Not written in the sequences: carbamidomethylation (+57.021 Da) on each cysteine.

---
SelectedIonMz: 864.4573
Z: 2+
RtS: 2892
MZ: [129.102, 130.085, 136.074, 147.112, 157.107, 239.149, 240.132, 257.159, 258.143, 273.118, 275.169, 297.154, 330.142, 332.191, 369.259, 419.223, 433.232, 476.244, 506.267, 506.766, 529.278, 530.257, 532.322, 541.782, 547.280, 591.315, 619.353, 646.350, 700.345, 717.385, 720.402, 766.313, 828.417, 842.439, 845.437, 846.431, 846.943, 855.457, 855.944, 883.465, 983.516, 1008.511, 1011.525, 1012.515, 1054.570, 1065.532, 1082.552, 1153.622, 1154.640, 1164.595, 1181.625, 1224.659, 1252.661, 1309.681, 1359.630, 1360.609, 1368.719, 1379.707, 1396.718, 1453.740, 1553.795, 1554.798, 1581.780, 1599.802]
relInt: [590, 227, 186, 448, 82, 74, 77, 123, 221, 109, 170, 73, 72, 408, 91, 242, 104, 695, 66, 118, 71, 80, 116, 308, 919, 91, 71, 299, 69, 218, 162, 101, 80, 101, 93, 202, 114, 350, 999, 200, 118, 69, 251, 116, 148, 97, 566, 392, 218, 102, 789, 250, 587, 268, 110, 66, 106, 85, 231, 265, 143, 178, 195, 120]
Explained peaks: 147.112 (y1) | 275.169 (y2) | 332.191 (y3) | 419.223 (y4) | 476.244 (y5) | 547.280 (y6) | 646.350 (y7) | 717.385 (y8) | 845.437 (y9) | 1008.511 (y10) | 1359.630 (y13) | 369.259 (b3) | 532.322 (b4) | 619.353 (b5) | 720.402 (b6) | 883.465 (b7) | 1011.525 (b8) | 506.267 (b8²⁺) | 1082.552 (b9) | 541.782 (b9²⁺) | 1181.625 (b10) | 591.315 (b10²⁺) | 1252.661 (b11) | 1309.681 (b12) | 1396.718 (b13) | 1453.740 (b14) | 1581.780 (b15) | 129.102 (y1-H2O) | 130.085 (y1-NH3) | 257.159 (y2-H2O) | 258.143 (y2-NH3) | 530.257 (y6-NH3) | 828.417 (y9-NH3) | 1553.795 (y15-H2O) | 239.149 (b2-NH3) | 1065.532 (b9-NH3) | 1164.595 (b10-NH3) | 1224.659 (a11) | 1368.719 (a13) | 855.457 (prec-H2O²⁺) | 855.944 (prec-NH3²⁺) | 273.118 (int(SGQ)) | 330.142 (int(GSGQ)) | 136.074 (Y immonium) | 1554.798 (y15-H2O M+1)
Best hit: RVIYSTYQAVAGSGQK, 99%
Chemical formula: C76H122N22O24; Error: -0.1 ppm; Intensity explained: 83%; Bond coverage: 13 of 15; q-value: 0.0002

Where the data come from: Protein digestion was performed with trypsin. Instrument = Q Exactive Plus; fragmentation = HCD.